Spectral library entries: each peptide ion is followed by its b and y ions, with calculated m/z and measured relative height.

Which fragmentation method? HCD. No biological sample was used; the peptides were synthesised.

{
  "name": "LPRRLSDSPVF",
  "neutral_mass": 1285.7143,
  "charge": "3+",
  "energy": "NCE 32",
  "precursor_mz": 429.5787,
  "mz": [166.086, 262.177, 362.235, 419.748, 463.264, 511.791, 561.325],
  "relInt": [509, 20, 20, 999, 799, 270, 150],
  "annotation": ["y1", "b4²⁺", "b6²⁺", "b7²⁺", "b8²⁺", "b9²⁺", "b10²⁺"]
}

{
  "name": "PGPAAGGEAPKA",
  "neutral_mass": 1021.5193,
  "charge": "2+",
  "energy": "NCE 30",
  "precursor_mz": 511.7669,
  "mz": [155.081, 252.134, 323.171, 386.240, 434.730, 463.241, 467.243, 629.325, 637.294, 700.362, 771.400, 868.452, 925.474],
  "relInt": [240, 70, 200, 310, 999, 280, 410, 10, 519, 340, 160, 160, 300],
  "annotation": ["b2", "b3", "b4", "y4", "y10²⁺", "y11²⁺", "b11²⁺", "y7", "b8", "y8", "y9", "y10", "y11"]
}

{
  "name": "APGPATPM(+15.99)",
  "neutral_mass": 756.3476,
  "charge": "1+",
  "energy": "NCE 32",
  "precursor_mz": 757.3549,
  "mz": [166.053, 169.097, 226.119, 263.106, 323.171, 364.154, 394.208, 495.256, 532.244, 589.265, 686.318],
  "relInt": [80, 70, 80, 999, 440, 220, 170, 519, 110, 90, 130],
  "annotation": ["y1", "b2", "b3", "y2", "b4", "y3", "b5", "b6", "y5", "y6", "y7"]
}

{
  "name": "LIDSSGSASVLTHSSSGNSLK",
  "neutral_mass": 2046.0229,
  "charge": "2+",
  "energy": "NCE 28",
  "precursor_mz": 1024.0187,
  "mz": [227.175, 260.197, 342.202, 692.357, 766.389, 779.389, 809.905, 853.421, 910.935, 916.448, 1017.496, 1130.580, 1131.589, 1229.648, 1268.648, 1316.680, 1387.718, 1474.750, 1531.771],
  "relInt": [210, 190, 320, 280, 280, 709, 180, 490, 899, 579, 709, 999, 310, 290, 210, 519, 480, 230, 360],
  "annotation": ["b2", "y2", "b3", "y7", "y16²⁺", "y8", "y17²⁺", "y18²⁺", "y19²⁺", "y9", "y10", "y11", "b12", "y12", "b13", "y13", "y14", "y15", "y16"]
}

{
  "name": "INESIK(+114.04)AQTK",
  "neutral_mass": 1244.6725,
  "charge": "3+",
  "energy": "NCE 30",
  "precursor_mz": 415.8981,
  "mz": [147.113, 228.134, 248.160, 345.201, 357.177, 376.219, 401.743, 445.259, 447.256, 509.780, 566.801, 689.394, 802.478, 889.510, 1018.553],
  "relInt": [180, 250, 390, 110, 90, 180, 110, 60, 999, 270, 100, 559, 160, 380, 30],
  "annotation": ["y1", "b2", "y2", "y5²⁺", "b3", "y3", "y6²⁺", "y7²⁺", "y4", "y8²⁺", "y9²⁺", "y5", "y6", "y7", "y8"]
}

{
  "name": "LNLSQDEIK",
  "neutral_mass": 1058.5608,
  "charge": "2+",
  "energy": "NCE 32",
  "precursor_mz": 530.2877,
  "mz": [147.113, 228.134, 260.197, 341.218, 389.239, 416.724, 504.266, 632.325, 719.357, 800.378, 832.441, 946.484],
  "relInt": [130, 999, 150, 70, 70, 20, 170, 260, 909, 20, 879, 420],
  "annotation": ["y1", "b2", "y2", "b3", "y3", "y7²⁺", "y4", "y5", "y6", "b7", "y7", "y8"]
}

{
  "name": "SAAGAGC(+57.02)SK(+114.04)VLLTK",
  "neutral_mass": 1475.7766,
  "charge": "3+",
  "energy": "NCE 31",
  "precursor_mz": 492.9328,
  "mz": [147.113, 159.076, 230.114, 248.160, 287.135, 358.172, 361.245, 451.787, 474.329, 531.802, 560.313, 573.397, 595.832, 615.319, 624.342, 659.861, 695.380, 815.535, 902.567, 1062.598, 1119.619],
  "relInt": [270, 999, 150, 529, 20, 40, 390, 50, 300, 220, 430, 250, 240, 50, 539, 919, 110, 100, 370, 120, 180],
  "annotation": ["y1", "b2", "b3", "y2", "b4", "b5", "y3", "y7²⁺", "y4", "y8²⁺", "y9²⁺", "y5", "y10²⁺", "b12²⁺", "y11²⁺", "y12²⁺", "y13²⁺", "y6", "y7", "y8", "y9"]
}

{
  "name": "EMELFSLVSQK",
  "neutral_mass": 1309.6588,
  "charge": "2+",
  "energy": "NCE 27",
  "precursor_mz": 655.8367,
  "mz": [147.113, 261.090, 275.171, 362.203, 390.133, 404.732, 461.272, 503.217, 574.356, 650.285, 661.388, 808.456, 921.540, 1050.583, 1181.623],
  "relInt": [60, 180, 40, 410, 210, 30, 220, 50, 140, 20, 789, 999, 380, 410, 10],
  "annotation": ["y1", "b2", "y2", "y3", "b3", "y7²⁺", "y4", "b4", "y5", "b5", "y6", "y7", "y8", "y9", "y10"]
}

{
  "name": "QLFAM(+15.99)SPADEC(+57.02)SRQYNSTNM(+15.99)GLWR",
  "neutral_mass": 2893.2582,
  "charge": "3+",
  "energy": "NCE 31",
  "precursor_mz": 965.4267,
  "mz": [175.119, 242.150, 361.198, 389.218, 460.255, 531.304, 694.323, 792.382, 814.884, 893.430, 894.899, 959.420, 980.462, 1016.934, 1052.452, 1094.505, 1100.979, 1144.495, 1218.012, 1253.531, 1327.065],
  "relInt": [333, 761, 79, 507, 79, 159, 48, 32, 48, 79, 127, 745, 48, 159, 174, 111, 999, 793, 222, 254, 222],
  "annotation": ["y1", "b2", "y2", "b3", "b4", "y4", "b6", "y6", "y13²⁺", "y7", "y14²⁺", "y15²⁺", "y8", "y16²⁺", "y17²⁺", "y9", "y18²⁺", "y19²⁺", "y20²⁺", "y21²⁺", "y22²⁺"]
}

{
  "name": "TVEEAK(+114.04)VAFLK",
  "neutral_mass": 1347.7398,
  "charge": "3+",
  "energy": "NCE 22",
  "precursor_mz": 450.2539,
  "mz": [147.113, 201.123, 260.197, 289.189, 330.166, 386.695, 407.265, 410.258, 436.230, 445.777, 459.209, 478.302, 510.298, 530.246, 545.282, 574.819, 577.371, 624.353, 772.384, 819.509, 890.546, 1019.588],
  "relInt": [160, 599, 90, 20, 50, 70, 170, 120, 20, 150, 40, 390, 70, 50, 40, 999, 440, 170, 50, 40, 70, 20],
  "annotation": ["y1", "b2", "y2", "y5²⁺", "b3", "b6²⁺", "y3", "y6²⁺", "b7²⁺", "y7²⁺", "b4", "y4", "y8²⁺", "b5", "b9²⁺", "y9²⁺", "y5", "y10²⁺", "b6", "y6", "y7", "y8"]
}

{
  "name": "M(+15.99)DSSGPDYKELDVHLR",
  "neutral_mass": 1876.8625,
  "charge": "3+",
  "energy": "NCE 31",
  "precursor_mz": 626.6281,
  "mz": [175.119, 262.669, 263.070, 288.203, 350.102, 425.262, 505.293, 524.330, 586.825, 639.357, 692.865, 721.375, 752.441, 764.891, 808.407, 865.921, 881.484, 1009.579, 1172.642],
  "relInt": [312, 187, 687, 187, 187, 312, 250, 562, 562, 500, 437, 624, 687, 812, 937, 500, 999, 250, 125],
  "annotation": ["y1", "y4²⁺", "b2", "y2", "b3", "y3", "y8²⁺", "y4", "y9²⁺", "y5", "y11²⁺", "y12²⁺", "y6", "y13²⁺", "y14²⁺", "y15²⁺", "y7", "y8", "y9"]
}

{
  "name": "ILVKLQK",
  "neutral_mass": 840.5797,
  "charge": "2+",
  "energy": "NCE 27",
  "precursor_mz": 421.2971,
  "mz": [147.113, 227.175, 275.171, 308.213, 326.244, 364.755, 388.255, 454.339, 516.350, 567.423, 615.419, 695.481, 728.503],
  "relInt": [80, 330, 50, 60, 20, 250, 130, 30, 190, 30, 999, 30, 420],
  "annotation": ["y1", "b2", "y2", "y5²⁺", "b3", "y6²⁺", "y3", "b4", "y4", "b5", "y5", "b6", "y6"]
}